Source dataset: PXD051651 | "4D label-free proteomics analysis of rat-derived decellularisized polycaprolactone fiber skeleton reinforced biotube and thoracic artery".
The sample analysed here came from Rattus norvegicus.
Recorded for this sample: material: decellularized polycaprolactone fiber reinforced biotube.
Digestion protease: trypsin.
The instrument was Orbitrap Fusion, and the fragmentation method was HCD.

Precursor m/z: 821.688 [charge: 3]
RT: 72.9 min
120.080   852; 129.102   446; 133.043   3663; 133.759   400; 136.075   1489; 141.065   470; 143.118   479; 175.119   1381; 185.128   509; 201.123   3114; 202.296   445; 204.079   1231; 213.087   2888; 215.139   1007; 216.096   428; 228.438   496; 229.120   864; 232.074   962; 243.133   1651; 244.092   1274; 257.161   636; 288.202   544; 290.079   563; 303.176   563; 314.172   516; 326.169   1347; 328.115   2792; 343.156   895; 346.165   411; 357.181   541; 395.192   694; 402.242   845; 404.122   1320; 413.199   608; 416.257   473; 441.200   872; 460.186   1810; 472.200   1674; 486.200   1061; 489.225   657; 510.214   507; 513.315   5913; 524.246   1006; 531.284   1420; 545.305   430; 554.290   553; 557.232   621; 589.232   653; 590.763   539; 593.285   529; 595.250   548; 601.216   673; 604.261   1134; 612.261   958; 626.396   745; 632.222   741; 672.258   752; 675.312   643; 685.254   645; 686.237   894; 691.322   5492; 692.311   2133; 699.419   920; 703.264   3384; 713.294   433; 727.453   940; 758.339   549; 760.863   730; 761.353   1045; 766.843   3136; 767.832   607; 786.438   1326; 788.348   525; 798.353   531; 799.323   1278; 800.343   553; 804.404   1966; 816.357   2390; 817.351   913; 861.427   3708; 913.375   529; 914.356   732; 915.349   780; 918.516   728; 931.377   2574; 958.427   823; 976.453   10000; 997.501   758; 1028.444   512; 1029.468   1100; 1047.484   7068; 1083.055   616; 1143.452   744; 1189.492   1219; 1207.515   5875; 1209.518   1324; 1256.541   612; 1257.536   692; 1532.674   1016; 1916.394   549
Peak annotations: {"133.043": "Imm-C(cam)", "175.119": "y1", "185.128": "AL internal", "201.123": "a2", "204.079": "C[+57.0215]A-CO internal", "213.087": "DP internal", "216.096": "NE-CO internal", "229.120": "b2", "232.074": "C[+57.0215]A internal", "244.092": "NE internal", "288.202": "y2", "290.079": "EC[+57.0215] internal", "326.169": "LDP internal", "328.115": "DPD internal", "343.156": "b3", "346.165": "y5(2+)", "402.242": "y3", "404.122": "NEC[+57.0215] internal", "460.186": "C[+57.0215]ALD internal", "472.200": "b4", "486.200": "PDIC[+57.0215] internal", "524.246": "y9(2+)", "531.284": "y4", "557.232": "PDIC[+57.0215]A internal", "595.250": "y10-H2O(2+)", "604.261": "y10(2+)", "632.222": "b5", "672.258": "PDIC[+57.0215]AN[+0.9840] internal", "685.254": "b6-H2O", "686.237": "b6-NH3", "691.322": "y5", "703.264": "b6", "758.339": "y13-NH3(2+)", "766.843": "y13(2+)", "798.353": "b7-H2O", "799.323": "b7-NH3", "804.404": "y6", "816.357": "b7", "861.427": "y7", "913.375": "b8-H2O", "914.356": "b8-NH3", "931.377": "b8", "958.427": "y8-H2O", "976.453": "y8", "1028.444": "b9", "1029.468": "y9-H2O", "1047.484": "y9", "1143.452": "b10", "1189.492": "y10-H2O", "1207.515": "y10", "1256.541": "b11", "1257.536": "b11 13C", "1532.674": "y13"}
Call: DINEC[+57.0215]ALDPDIC[+57.0215]AN[+0.9840]GIC[+57.0215]ENLR
Confidence in the match: very high
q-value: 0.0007
Neutral mass: 2462.042 Da
Order not shown by the fragments: D1-I2